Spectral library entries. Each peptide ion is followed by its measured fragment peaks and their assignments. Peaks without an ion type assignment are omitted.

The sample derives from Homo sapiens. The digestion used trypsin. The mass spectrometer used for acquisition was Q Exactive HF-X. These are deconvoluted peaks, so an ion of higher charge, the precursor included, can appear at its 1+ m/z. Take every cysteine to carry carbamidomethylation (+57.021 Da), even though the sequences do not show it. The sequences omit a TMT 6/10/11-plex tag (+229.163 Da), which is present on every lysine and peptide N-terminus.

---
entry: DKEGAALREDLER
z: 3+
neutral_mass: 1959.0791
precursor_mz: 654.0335
msms:
  - [102.055, 0.054, "imm E"]
  - [112.087, 0.130, "imm R-NH3"]
  - [158.093, 0.133, "y1-NH3"]
  - [175.120, 1.000, "y1"]
  - [230.171, 0.924, "intact tag"]
  - [345.198, 0.085, "b1"]
  - [417.247, 0.300, "y3"]
  - [831.503, 0.056, "b3"]
  - [959.559, 0.051, "b5"]
  - [1030.598, 0.075, "b6"]
  - [1129.602, 0.115, "y10"]
  - [1526.829, 0.134, "b10-NH3"]
  - [1543.853, 0.372, "b10"]
Probability: 99%

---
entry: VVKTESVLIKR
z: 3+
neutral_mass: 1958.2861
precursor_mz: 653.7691
msms:
  - [102.055, 0.082, "imm E"]
  - [112.087, 0.063, "imm R-NH3"]
  - [158.093, 0.057, "y1-NH3"]
  - [175.120, 0.429, "y1"]
  - [230.171, 1.000, "intact tag"]
  - [301.245, 0.089, "a1"]
  - [329.240, 0.128, "b1"]
  - [428.307, 0.051, "b2"]
  - [472.828, 0.043, "y6++"]
  - [647.768, 0.032, "precursor-H2O+++"]
  - [944.649, 0.029, "y6"]
  - [1015.657, 0.059, "b5"]
  - [1173.765, 0.038, "a7"]
  - [1174.739, 0.030, "y8"]
  - [1201.759, 0.071, "b7"]
  - [1314.844, 0.083, "b8"]
  - [1427.931, 0.031, "b9"]
  - [1532.001, 0.035, "y9"]
  - [1631.068, 0.115, "y10"]
Probability: 99%

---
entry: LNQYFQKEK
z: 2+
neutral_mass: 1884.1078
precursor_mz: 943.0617
msms:
  - [230.171, 1.000, "intact tag"]
  - [315.260, 0.201, "a1"]
  - [343.255, 0.247, "b1"]
  - [376.277, 0.233, "y1"]
  - [429.303, 0.035, "a2"]
  - [457.298, 0.168, "b2"]
  - [487.309, 0.025, "y2-H2O"]
  - [505.320, 0.104, "y2"]
  - [557.362, 0.091, "a3"]
  - [585.357, 0.191, "b3"]
  - [720.426, 0.079, "a4"]
  - [748.421, 0.152, "b4"]
  - [862.578, 0.133, "y3"]
  - [895.489, 0.035, "b5"]
  - [934.557, 0.031, "precursor-NH3++"]
  - [973.613, 0.029, "y4-NH3"]
  - [990.638, 0.094, "y4"]
  - [1023.549, 0.080, "b6"]
  - [1137.706, 0.175, "y5"]
  - [1300.768, 0.145, "y6"]
  - [1380.806, 0.028, "b7"]
  - [1381.809, 0.045, "b7 M+1"]
  - [1428.826, 0.050, "y7"]
Probability: 99%

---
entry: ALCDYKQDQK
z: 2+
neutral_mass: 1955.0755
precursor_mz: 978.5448
msms:
  - [230.171, 1.000, "intact tag"]
  - [273.213, 0.148, "a1"]
  - [301.208, 0.360, "b1"]
  - [376.277, 0.196, "y1"]
  - [386.297, 0.063, "a2"]
  - [414.292, 0.172, "b2"]
  - [486.325, 0.041, "y2-H2O"]
  - [487.308, 0.112, "y2-NH3"]
  - [504.336, 0.682, "y2"]
  - [546.328, 0.030, "a3"]
  - [574.323, 0.054, "b3"]
  - [601.353, 0.028, "y3-H2O"]
  - [619.363, 0.100, "y3"]
  - [689.351, 0.436, "b4"]
  - [747.423, 0.112, "y4"]
  - [764.417, 0.081, "internal-DYKQ"]
  - [1104.680, 0.078, "y5"]
  - [1267.744, 0.599, "y6"]
  - [1337.730, 0.067, "b7"]
  - [1382.771, 0.080, "y7"]
  - [1452.759, 0.300, "b8"]
  - [1453.761, 0.376, "b8 M+1"]
  - [1542.802, 0.087, "y8"]
Probability: 99%